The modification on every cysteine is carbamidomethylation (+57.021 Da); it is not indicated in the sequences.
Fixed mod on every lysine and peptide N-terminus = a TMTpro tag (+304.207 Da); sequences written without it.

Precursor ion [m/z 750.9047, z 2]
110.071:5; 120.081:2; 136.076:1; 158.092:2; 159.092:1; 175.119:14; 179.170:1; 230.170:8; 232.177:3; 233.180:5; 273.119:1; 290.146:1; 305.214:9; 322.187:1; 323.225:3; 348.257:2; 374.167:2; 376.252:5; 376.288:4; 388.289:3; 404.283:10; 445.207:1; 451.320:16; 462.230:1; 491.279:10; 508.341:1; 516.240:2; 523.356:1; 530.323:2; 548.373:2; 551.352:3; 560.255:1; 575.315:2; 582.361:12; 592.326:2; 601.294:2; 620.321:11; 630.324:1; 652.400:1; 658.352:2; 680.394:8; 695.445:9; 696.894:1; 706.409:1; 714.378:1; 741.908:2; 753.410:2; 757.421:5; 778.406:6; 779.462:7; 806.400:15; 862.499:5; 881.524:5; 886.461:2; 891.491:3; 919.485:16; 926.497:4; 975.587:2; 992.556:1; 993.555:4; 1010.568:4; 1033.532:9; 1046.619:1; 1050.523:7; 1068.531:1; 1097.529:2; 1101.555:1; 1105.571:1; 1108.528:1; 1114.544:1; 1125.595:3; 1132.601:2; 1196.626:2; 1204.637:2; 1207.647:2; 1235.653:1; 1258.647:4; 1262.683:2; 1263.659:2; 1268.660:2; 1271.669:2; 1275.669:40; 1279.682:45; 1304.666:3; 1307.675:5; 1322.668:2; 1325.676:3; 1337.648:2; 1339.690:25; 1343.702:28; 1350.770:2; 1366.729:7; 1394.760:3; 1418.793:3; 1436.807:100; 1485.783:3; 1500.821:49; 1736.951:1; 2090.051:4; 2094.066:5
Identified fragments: y1 = 175.119, y2 = 290.146, y4 = 462.230, y5 = 575.315, y9 = 1097.529, b1 = 404.283, b2 = 551.352, b3 = 680.394, b4 = 779.462, b5 = 926.497, y1-NH3 = 158.092, y2-NH3 = 273.119, y3-NH3 = 374.167, y4-NH3 = 445.207, y6-CH4SO = 658.352, y7-CH4SO = 757.421, y8-CH4SO = 886.461, y9-CH4SO = 1033.532, b5-CH4SO = 862.499, b6-CH4SO = 975.587, b7-CH4SO = 1046.619, a1 = 376.288, a2 = 523.356, a3 = 652.400, precursor-H2O++ = 741.908, imm(F) = 120.081, tag ion = 305.214
Peptide matches: {"VFEVM(+15.99)LATDR": "good, 90%"}
Modified residues: oxidation on M5
Chemical formula: C60[13C]7H110N14[15N]2O20S
Calculated monoisotopic mass: 1499.7979 Da
Share of listed intensity explained: 16%
From protein: Protein-L-isoaspartate(D-aspartate) O-methyltransferase (Pcmt1, P22062)
Taxon: Rattus norvegicus
Observed mass: 1499.795 Da
Order not shown by the fragments: A7-T8
Another precursor seems to contribute: ADEWLMK, 2+, precursor 750.92. Ions: y1 = 451.320, b2 = 491.279, y2 = 582.361, b3 = 620.321, y3 = 695.445, b4 = 806.400, y4 = 881.524, b5 = 919.485, y5 = 1010.568, b6 = 1050.523, y6 = 1125.595

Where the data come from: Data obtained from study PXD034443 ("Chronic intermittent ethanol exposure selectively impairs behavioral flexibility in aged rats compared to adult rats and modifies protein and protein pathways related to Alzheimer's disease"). Derived from Rattus norvegicus. Sample conditions: material: hippocampus; time: aged (70 weeks old at start); tmt mix: ethanol gavage and water gavage rats; fraction: 4. Digestion: trypsin. Spectra were acquired on Q Exactive HF.